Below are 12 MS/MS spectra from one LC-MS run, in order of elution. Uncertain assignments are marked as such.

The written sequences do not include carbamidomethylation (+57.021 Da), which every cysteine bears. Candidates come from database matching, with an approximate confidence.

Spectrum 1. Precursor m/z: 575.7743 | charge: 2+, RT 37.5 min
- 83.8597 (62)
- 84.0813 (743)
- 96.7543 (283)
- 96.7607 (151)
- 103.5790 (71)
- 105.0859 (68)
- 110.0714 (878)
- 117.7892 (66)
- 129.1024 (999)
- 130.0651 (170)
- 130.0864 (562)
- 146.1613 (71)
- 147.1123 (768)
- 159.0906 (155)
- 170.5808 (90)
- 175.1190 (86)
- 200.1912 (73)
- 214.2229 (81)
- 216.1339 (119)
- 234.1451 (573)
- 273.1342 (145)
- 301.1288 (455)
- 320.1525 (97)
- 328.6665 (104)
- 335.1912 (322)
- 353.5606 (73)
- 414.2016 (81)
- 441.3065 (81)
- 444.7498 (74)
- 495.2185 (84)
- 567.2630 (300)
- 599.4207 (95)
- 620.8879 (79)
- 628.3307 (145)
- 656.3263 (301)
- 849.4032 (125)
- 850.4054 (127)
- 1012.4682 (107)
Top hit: RAQNWCTSK (0.80)
Ion assignments:
84.0813 immonium K-NH3
129.1024 y1-H2O
130.0864 y1-NH3
147.1123 y1
159.0906 immonium W
216.1339 y2-H2O
234.1451 y2
320.1525 b5-NH3++
328.6665 b5++
335.1912 y3
495.2185 y4
567.2630 p-NH3++
628.3307 a5
656.3263 b5

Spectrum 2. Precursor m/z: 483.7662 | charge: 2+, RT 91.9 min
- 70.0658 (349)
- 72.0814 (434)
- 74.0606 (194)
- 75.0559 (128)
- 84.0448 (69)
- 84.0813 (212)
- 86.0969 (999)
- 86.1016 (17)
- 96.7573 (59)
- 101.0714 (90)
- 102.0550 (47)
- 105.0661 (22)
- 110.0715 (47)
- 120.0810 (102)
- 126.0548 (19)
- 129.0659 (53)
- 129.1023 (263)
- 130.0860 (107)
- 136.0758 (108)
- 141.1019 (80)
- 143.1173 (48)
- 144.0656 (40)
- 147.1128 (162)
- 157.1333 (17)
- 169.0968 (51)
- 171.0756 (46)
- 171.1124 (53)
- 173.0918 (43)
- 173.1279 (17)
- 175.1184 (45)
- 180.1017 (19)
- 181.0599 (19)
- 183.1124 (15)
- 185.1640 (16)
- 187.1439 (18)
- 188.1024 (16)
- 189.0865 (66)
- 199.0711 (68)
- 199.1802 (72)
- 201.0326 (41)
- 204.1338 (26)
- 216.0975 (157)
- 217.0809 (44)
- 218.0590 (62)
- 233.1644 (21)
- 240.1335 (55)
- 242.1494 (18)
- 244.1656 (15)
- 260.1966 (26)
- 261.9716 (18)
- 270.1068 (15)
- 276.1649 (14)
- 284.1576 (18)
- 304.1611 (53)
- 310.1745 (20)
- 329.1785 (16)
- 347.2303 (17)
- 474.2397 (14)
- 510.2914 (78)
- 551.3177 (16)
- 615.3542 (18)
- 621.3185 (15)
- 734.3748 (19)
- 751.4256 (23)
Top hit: TNLQYSLK (0.85)
Ion assignments:
74.0606 a1
84.0448 immonium Q-NH3
84.0813 immonium K-NH3
86.0969 immonium L/I
101.0714 immonium Q
129.1023 y1-H2O
130.0860 y1-NH3
136.0758 immonium Y
147.1128 y1
188.1024 a2
199.0711 b2-NH3
216.0975 b2
260.1966 y2
329.1785 b3
347.2303 y3
510.2914 y4
621.3185 y5-NH3
751.4256 y6

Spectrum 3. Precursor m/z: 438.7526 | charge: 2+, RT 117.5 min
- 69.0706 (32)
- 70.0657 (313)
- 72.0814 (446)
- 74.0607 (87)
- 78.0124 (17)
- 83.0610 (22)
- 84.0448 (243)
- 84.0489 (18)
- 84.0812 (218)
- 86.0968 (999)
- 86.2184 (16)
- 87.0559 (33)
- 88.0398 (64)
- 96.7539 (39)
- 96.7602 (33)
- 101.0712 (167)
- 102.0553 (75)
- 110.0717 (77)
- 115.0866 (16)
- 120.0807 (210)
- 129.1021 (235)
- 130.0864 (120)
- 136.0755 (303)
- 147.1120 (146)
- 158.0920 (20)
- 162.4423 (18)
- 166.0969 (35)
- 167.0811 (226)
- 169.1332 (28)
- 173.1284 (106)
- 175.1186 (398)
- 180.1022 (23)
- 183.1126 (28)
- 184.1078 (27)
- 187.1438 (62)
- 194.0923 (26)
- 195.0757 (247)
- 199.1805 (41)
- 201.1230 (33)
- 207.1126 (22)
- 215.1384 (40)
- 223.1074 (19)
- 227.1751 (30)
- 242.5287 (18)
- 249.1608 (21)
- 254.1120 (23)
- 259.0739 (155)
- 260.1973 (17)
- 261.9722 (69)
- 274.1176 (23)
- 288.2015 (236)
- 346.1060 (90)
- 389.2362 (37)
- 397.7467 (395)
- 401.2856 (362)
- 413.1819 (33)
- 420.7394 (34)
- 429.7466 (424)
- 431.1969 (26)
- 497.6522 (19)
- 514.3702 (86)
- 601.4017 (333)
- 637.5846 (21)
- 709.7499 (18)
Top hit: not identified

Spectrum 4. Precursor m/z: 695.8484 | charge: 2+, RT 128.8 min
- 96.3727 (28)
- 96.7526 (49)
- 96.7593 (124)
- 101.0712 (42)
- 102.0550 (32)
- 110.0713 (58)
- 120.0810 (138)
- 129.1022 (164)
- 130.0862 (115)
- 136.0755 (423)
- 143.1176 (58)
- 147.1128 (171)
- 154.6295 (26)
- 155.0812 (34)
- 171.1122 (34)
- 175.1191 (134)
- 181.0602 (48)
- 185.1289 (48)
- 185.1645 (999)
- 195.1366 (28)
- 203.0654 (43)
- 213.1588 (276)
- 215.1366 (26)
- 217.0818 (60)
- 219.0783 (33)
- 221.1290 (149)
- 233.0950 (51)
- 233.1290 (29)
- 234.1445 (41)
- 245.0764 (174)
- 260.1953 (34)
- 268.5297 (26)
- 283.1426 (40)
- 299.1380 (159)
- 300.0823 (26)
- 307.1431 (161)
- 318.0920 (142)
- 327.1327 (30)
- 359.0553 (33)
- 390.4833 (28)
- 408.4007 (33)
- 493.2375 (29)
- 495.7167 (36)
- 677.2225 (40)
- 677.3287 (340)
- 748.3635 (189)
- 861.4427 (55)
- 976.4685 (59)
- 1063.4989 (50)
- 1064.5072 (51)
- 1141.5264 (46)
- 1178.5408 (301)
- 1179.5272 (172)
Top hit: unknown

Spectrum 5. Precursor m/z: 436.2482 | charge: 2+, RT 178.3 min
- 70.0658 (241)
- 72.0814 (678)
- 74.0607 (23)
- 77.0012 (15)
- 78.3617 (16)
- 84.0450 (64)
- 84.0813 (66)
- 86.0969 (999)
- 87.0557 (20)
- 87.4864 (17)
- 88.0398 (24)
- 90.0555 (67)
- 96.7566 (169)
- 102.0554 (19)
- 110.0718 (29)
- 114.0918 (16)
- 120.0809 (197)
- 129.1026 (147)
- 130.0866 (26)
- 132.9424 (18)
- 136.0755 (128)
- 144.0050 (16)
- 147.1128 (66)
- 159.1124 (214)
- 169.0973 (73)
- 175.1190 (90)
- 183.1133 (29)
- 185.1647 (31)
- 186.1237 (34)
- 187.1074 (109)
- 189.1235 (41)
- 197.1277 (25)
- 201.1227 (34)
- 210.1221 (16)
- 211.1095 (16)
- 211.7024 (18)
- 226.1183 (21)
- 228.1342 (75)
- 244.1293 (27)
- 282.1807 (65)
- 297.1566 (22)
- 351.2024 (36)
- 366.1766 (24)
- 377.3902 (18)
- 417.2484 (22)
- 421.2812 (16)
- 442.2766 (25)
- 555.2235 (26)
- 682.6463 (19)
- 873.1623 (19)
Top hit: no reliable match

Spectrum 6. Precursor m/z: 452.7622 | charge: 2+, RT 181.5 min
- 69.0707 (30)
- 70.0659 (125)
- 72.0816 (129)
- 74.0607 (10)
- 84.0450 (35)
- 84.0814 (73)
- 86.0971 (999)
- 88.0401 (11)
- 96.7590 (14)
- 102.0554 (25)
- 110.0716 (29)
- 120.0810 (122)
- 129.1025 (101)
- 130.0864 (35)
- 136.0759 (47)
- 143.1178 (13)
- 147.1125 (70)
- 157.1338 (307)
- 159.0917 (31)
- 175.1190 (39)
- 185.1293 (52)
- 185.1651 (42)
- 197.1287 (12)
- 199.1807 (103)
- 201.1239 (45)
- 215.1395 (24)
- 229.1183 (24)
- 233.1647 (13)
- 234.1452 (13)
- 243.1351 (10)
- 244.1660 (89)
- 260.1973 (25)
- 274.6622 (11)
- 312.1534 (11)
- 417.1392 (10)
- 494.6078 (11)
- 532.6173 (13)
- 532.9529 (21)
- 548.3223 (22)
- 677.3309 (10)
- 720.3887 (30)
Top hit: unknown

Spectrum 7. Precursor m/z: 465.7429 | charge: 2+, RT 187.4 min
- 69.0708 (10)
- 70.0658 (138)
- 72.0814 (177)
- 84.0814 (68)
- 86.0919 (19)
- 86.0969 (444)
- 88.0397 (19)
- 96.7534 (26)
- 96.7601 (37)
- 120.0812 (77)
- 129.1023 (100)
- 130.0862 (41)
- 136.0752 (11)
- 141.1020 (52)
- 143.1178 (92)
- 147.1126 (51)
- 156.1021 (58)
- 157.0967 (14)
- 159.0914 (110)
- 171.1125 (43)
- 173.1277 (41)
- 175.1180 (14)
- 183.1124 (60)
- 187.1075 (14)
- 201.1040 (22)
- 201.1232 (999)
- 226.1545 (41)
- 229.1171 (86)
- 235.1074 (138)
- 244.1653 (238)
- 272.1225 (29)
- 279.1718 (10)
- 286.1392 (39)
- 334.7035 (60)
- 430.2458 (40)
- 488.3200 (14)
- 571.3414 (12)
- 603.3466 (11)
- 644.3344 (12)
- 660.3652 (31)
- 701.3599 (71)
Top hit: DIGVDWPK picked at isotope +1 (0.35); else SLLEEDPK (0.30)
More than one sequence is compatible with the scan.
Ion assignments, taking the likeliest candidate:
70.0658 immonium P
72.0814 immonium V
84.0814 immonium K-NH3
86.0969 immonium L/I
88.0397 a1
129.1023 y1-H2O
130.0862 y1-NH3
143.1178 int(IG-CO)
147.1126 y1
157.0967 int(GV)
159.0914 immonium W
171.1125 int(IG)
201.1232 a2
226.1545 y2-H2O
229.1171 b2
244.1653 y2
272.1225 int(GVD)
286.1392 b3
430.2458 y3
644.3344 y5
701.3599 y6

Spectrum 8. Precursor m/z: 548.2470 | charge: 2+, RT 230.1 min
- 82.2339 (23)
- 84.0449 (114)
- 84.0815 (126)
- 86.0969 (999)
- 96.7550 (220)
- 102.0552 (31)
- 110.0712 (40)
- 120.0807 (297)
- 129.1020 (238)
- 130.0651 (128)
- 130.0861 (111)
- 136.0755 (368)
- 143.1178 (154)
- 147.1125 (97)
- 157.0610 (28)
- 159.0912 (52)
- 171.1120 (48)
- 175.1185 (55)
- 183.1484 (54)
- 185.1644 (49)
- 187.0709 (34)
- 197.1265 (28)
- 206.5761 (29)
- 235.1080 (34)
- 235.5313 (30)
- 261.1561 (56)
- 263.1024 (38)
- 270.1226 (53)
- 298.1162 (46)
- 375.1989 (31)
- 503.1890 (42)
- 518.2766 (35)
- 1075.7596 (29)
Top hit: unassigned

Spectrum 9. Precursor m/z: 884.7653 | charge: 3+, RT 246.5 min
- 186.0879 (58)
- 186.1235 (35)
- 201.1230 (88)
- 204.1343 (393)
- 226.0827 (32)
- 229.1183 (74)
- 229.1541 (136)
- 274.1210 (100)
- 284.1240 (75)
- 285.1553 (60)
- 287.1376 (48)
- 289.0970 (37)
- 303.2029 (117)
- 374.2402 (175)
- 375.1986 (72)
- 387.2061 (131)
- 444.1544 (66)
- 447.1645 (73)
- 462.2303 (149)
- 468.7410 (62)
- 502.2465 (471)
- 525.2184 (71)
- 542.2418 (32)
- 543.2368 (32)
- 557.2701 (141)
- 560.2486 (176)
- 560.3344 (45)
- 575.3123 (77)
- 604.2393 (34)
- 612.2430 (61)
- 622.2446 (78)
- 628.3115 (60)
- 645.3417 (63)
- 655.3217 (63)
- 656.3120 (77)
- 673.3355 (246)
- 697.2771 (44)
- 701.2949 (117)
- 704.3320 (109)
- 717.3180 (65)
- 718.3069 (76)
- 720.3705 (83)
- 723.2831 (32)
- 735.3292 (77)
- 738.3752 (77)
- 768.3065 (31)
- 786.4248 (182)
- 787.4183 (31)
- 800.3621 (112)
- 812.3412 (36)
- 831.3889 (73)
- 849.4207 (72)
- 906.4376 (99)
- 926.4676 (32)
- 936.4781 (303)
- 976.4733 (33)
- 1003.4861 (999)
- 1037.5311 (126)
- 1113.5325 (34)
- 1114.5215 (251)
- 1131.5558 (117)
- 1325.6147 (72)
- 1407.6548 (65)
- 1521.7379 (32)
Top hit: TGQCLIIGTYENGIQPGECSVAVGK picked at isotope +1 (0.90)
Ion assignments:
186.0879 int(GQ)
186.1235 y2-H2O
204.1343 y2
274.1210 int(CL)
284.1240 int(PGE)
285.1553 int(NGI)
287.1376 b3
289.0970 int(QC)
303.2029 y3
374.2402 y4
387.2061 int(CLI)
444.1544 int(PGEC)
447.1645 b4
502.2465 y10++
542.2418 b5-H2O
557.2701 y11-H2O++
560.2486 b5
560.3344 y6
645.3417 a6
655.3217 b6-H2O
656.3120 b6-NH3
673.3355 b6
720.3705 y7
786.4248 b7
849.4207 y8
906.4376 y9
926.4676 b9-H2O
1003.4861 y10
1037.5311 y20-H2O++
1113.5325 y11-H2O
1114.5215 y11-NH3
1131.5558 y11
1407.6548 b13

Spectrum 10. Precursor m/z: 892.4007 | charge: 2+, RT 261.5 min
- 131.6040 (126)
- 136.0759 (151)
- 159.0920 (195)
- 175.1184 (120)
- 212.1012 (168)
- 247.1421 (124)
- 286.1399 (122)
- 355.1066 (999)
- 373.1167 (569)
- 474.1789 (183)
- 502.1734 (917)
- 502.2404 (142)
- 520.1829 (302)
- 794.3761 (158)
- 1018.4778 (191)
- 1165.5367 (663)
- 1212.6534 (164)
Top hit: unidentified

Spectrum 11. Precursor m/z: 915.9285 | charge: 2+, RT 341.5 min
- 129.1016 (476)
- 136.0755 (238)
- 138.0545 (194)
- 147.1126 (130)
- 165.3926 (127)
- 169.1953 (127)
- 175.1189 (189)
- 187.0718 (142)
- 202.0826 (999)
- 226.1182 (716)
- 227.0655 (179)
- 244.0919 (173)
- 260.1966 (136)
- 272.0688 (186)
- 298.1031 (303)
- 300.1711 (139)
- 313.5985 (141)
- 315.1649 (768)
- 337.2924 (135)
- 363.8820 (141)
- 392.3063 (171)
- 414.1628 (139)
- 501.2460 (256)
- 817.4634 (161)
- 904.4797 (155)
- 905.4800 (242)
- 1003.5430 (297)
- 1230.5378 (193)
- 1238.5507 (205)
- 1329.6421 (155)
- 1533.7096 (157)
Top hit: no confident match

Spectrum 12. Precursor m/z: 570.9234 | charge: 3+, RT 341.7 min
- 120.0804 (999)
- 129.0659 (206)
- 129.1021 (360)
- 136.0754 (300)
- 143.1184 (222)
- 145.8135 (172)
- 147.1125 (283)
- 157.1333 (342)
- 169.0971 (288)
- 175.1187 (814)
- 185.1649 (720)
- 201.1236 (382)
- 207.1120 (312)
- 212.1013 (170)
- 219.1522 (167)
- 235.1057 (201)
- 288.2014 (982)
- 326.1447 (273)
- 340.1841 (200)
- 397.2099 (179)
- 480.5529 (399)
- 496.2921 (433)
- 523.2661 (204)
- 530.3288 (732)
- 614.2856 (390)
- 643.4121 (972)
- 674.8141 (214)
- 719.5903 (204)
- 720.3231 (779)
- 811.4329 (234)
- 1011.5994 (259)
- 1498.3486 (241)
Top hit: no reliable match

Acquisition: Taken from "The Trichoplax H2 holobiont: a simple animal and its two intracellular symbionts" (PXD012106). Taxon: Trichoplax sp. H2. Recorded for this sample: material: whole animals. Proteins were subjected to digestion with trypsin. Fragmentation by HCD; spectra measured on Q Exactive.